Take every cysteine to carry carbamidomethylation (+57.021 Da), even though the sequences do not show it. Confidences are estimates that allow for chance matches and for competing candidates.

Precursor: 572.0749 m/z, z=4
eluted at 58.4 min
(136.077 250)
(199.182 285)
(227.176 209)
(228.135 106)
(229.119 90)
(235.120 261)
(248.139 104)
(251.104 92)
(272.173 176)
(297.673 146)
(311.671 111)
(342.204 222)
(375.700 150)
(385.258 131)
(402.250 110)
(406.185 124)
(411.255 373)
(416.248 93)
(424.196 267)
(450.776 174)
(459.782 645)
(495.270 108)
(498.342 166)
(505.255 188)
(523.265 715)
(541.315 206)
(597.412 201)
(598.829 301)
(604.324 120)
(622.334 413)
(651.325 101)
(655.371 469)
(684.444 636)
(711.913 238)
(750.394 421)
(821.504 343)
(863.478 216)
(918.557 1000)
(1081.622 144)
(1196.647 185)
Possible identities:
#1 GGHTAVVQLLLDYPHSVILPR	0.99
Mods: none; Elemental formula: C105H169N29O28; Calculated monoisotopic mass: 2284.2692 Da; Share of listed intensity explained: 95%; Backbone bonds with an ion: 15 of 20; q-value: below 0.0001; Protein's organism: Trichoplusia ni
Fragment matches:
136.077  imm Y
199.182  internal-LL-CO
227.176  internal-LL
228.135  internal-VQ
229.119  internal-LD
235.120  internal-PH
272.173  y(2)
311.671  b(7)(2+)
342.204  internal-LLD
375.700  b(8)(2+)
385.258  y(3)
402.250  y(7)-H2O(2+)
406.185  b(5)-H2O
411.255  y(7)(2+)
424.196  b(5)
450.776  y(8)-H2O(2+)
459.782  y(8)(2+)
495.270  a(6)
498.342  y(4)
505.255  b(6)-H2O
523.265  b(6)
541.315  y(9)(2+)
597.412  y(5)
598.829  y(10)(2+)
604.324  b(7)-H2O
622.334  b(7)
655.371  y(11)(2+)
684.444  y(6)
711.913  y(12)(2+)
750.394  b(8)
821.504  y(7)
863.478  b(9)
918.557  y(8)
1081.622  y(9)
1196.647  y(10)

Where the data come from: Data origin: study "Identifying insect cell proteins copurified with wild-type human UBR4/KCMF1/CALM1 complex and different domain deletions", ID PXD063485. Taxonomy: Trichoplusia ni. Recorded for this sample: strain: High Five cells; material: purified recombinant human UBR4/KCMF1/CALM1 complex with copurified insect proteins; extract: HisTrap affinity and size-exclusion purification. Peptides were generated by digestion with trypsin. Spectra were acquired by HCD fragmentation; the instrument was Orbitrap Exploris 480.